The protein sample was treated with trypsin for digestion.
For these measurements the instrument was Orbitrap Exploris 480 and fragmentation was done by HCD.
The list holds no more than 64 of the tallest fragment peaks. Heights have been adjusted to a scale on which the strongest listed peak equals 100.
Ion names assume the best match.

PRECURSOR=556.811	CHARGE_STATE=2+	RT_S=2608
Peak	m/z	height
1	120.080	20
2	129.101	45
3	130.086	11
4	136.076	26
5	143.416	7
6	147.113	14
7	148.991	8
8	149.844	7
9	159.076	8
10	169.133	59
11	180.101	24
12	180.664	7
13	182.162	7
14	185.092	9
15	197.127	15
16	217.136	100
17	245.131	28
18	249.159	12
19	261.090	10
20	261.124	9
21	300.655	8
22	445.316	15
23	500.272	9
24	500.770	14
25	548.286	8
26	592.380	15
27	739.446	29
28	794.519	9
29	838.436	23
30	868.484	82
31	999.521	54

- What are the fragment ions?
  y1 +K at 147.113; y4 +GLK at 445.316; y5 +F at 592.380; y6 +F at 739.446; y7 +E at 868.484; y8 +M at 999.521; y8++ at 500.272; b2 +IM at 245.131; y1-H2O at 129.101; y1-NH3 at 130.086; a2 at 217.136; internal ME at 261.090; immonium F at 120.080

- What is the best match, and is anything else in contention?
  - IMEFFGLKK - very strong, 99%

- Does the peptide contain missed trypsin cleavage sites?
  1 left uncut: after K8.

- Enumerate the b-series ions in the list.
  b2.

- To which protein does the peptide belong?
  Protein disulfide-isomerase 2 (pdi-2, Q17770), residues 297 to 305.

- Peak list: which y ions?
  y1, y4, y5, y6, y7 and y8.